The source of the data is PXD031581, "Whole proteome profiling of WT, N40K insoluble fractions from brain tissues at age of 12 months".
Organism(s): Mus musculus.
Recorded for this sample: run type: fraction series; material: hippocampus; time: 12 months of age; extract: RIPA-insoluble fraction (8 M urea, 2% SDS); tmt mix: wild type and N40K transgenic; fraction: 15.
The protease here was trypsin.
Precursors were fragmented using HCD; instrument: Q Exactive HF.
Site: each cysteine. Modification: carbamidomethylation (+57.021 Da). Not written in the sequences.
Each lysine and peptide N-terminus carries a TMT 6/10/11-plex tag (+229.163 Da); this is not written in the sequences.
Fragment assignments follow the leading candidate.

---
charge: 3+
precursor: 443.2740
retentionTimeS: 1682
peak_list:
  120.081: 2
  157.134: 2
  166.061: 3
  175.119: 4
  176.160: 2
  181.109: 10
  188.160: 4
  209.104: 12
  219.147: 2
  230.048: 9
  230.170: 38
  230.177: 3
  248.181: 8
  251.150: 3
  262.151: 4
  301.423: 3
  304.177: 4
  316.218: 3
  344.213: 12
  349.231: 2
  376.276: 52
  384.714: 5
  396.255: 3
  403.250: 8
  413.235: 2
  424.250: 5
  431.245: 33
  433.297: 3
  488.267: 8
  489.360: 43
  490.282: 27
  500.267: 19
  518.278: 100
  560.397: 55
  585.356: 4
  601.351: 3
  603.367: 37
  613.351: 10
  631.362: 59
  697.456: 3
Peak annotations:
376.276 → y1
489.360 → y2
560.397 → y3
697.456 → y4
349.231 → y4++
344.213 → b1
431.245 → b2
518.278 → b3
631.362 → b4
384.714 → b5++
413.235 → b2-H2O
500.267 → b3-H2O
613.351 → b4-H2O
316.218 → a1
403.250 → a2
490.282 → a3
603.367 → a4
181.109 → int. HA-CO
209.104 → int. HA
251.150 → int. LH
230.170 → whole tag
Sequence: NSSLHALK
Posterior probability: 99%
PTMs: only the fixed ones
Elemental formula: C53[13C]8H104N14[15N]2O16
Cleavages seen: 7 of 7
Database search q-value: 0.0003
Protein: Sorbin and SH3 domain-containing protein 2 (Sorbs2, Q3UTJ2)
Observed mass: 1326.800 Da
Residues whose order the peaks leave open: none